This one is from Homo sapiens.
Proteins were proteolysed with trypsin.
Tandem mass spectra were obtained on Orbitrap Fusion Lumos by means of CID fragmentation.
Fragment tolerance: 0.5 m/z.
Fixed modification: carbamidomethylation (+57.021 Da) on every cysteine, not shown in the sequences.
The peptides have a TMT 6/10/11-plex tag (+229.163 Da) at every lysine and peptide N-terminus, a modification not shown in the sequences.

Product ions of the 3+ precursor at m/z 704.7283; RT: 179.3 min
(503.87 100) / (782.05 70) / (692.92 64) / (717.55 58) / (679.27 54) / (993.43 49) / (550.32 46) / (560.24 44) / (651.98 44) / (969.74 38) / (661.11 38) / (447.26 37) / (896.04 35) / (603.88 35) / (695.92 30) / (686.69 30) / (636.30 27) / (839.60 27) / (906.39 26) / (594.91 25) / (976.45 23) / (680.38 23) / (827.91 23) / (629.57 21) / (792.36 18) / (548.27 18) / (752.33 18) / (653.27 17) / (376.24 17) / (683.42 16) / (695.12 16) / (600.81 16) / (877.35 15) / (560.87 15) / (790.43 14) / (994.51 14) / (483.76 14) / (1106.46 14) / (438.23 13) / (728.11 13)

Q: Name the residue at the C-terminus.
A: It is arginine (R).

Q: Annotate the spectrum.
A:
- 550.32: y4
- 679.27: y5
- 792.36: y6
- 906.39: y7
- 993.43: y8
- 1106.46: y9
- 447.26: b6²⁺
- 503.87: b7²⁺
- 560.24: b8²⁺
- 603.88: b9²⁺
- 661.11: b10²⁺
- 717.55: b11²⁺
- 782.05: b12²⁺
- 839.60: b13²⁺
- 896.04: b14²⁺
- 969.74: b15²⁺
- 976.45: y8-NH3
- 594.91: b9-H2O²⁺
- 651.98: b10-H2O²⁺
- 680.38: y5 isotope
- 994.51: y8 isotope

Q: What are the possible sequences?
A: HLIATQLLSNLEDIM[Oxidation]R
Est. probability: 0.99